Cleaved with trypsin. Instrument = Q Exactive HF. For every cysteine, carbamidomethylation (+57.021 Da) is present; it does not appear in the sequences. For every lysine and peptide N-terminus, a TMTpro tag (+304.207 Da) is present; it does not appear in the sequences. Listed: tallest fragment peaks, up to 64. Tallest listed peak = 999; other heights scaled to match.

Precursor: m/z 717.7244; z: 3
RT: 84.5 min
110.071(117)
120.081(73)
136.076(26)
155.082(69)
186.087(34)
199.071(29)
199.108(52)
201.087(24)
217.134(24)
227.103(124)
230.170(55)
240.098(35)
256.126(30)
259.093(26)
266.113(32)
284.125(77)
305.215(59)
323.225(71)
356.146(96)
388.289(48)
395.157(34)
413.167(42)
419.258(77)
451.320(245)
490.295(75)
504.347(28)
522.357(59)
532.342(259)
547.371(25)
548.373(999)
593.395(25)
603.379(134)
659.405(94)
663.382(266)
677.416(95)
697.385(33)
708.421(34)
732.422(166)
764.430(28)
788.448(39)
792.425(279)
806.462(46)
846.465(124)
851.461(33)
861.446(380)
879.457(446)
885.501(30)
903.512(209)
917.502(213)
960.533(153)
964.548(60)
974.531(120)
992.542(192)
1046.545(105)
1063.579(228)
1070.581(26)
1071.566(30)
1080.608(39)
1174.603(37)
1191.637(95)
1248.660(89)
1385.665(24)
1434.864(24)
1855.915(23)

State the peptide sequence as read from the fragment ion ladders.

The precursor m/z of 717.7244 at charge 3+ translates to a neutral mass of 2150.151 Da.

y series, C-terminal end first, starting from the mass of water plus a proton (19.018):
y1 451.320: +432.302 = K(+304.21)
y2 548.373: +97.053 = P
y3 677.416: +129.043 = E
y4 806.462: +129.046 = E
y5 903.512: +97.050 = P
y6 960.533: +57.021 = G
The whole peptide (MH+) lies 1190.63 above the last y ion, matching a stretch that the mass alone does not identify

For the b series, read from the N-terminus and start from a proton (1.007):
b1 419.258: +418.251 = N with the terminal +304.21
b2 532.342: +113.084 = L/I
b3 663.382: +131.040 = M
b4 792.425: +129.043 = E
b5 879.457: +87.032 = S
b6 992.542: +113.085 = L/I
b7 1063.579: +71.037 = A
b8 1191.637: +128.058 = Q
b9 1248.660: +57.023 = G

The peptide that matches is NLMESLAQGPEEPK, with a calculated mass of 2150.154 Da. Caveat: nothing in these steps tells L from I.

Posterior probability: 0.99
Ion assignments: 155.08 internal GP, 186.09 internal QG, 199.11 internal PE-CO, 227.10 internal PE, 259.09 internal EE, 266.11 internal GPE-H2O, 284.13 internal GPE, 305.22 whole tag, 356.15 internal PEE, 413.17 internal GPEE, 419.26 b1, 451.32 y1, 504.35 a2, 532.34 b2, 548.37 y2, 659.41 y3-H2O, 663.38 b3, 677.42 y3, 764.43 a4, 788.45 y4-H2O, 792.43 b4, 806.46 y4, 851.46 a5, 861.45 b5-H2O, 879.46 b5, 885.50 y5-H2O, 903.51 y5, 960.53 y6, 964.55 a6, 974.53 b6-H2O, 992.54 b6, 1046.55 b7-NH3, 1063.58 b7, 1070.58 y7-H2O, 1071.57 y7-NH3, 1174.60 b8-NH3, 1191.64 b8, 1248.66 b9